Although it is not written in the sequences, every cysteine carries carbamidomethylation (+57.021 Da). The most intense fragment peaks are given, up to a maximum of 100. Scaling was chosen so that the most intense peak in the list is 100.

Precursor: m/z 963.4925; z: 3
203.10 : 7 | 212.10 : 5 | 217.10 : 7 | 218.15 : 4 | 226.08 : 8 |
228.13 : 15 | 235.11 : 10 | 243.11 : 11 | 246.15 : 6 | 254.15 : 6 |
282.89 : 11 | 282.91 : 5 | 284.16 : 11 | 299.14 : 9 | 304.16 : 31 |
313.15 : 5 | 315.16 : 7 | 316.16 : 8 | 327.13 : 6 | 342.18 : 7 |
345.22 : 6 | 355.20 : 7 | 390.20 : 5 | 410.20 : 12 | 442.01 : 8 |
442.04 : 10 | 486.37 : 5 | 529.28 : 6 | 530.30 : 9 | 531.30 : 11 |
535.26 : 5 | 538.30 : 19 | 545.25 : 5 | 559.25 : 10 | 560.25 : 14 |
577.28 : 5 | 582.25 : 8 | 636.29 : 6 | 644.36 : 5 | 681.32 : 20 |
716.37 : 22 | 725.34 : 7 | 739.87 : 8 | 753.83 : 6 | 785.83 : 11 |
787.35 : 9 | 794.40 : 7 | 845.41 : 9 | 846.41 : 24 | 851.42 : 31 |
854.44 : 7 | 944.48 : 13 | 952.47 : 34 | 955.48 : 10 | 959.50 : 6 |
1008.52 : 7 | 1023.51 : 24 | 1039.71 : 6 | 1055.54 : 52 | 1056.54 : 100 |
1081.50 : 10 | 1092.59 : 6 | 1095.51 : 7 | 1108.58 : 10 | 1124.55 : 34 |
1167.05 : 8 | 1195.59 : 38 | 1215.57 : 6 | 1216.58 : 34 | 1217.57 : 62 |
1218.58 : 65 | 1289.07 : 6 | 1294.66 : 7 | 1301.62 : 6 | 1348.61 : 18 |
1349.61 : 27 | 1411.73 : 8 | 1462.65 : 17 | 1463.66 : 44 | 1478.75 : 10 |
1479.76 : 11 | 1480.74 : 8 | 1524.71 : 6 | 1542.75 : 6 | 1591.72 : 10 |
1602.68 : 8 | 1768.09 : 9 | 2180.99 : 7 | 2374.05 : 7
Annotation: 304.16 y2 +ER; 582.25 y4 +YD; 681.32 y5 +V; 794.40 y6 +L; 851.42 y7 +G; 952.47 y8 +T; 1023.51 y9 +A; 1124.55 y10 +T; 1195.59 y11 +A; 1294.66 y12 +V; 1478.75 y14 +PS; 739.87 y14++; 944.48 y19++; 1008.52 y20++ +K; 1108.58 y22++ +SI; 203.10 b2 +TT; 545.25 b5 +VNE; 1056.54 y21-NH3++; 284.16 b3-H2O; 313.15 internal SGPA; 315.16 internal TVN; 355.20 internal APSV; 410.20 internal PSGPA; 1479.76 y14 13C
Putative peptide: TTVNEQSIKPSGPAPSVATATGLVYDER - 99%
Modified residues: none; Formula: C124H202N34O45; Precursor error: -0.2 ppm; Matched intensity: 36%; Protein match: Protein deacetylase HDAC6 (hdac6, A0A671XG12); Order not fixed by the main ion series: V3-E5, S7-I8, P10-A14, P15-S16, Y25-D26, E27-R28

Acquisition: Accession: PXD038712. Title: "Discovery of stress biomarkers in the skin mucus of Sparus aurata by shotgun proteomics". The biological material was derived from Sparus aurata. Sample conditions: material: skin mucus; treatment: hypoxia. For digestion, trypsin was used. The measurements were made on Q Exactive.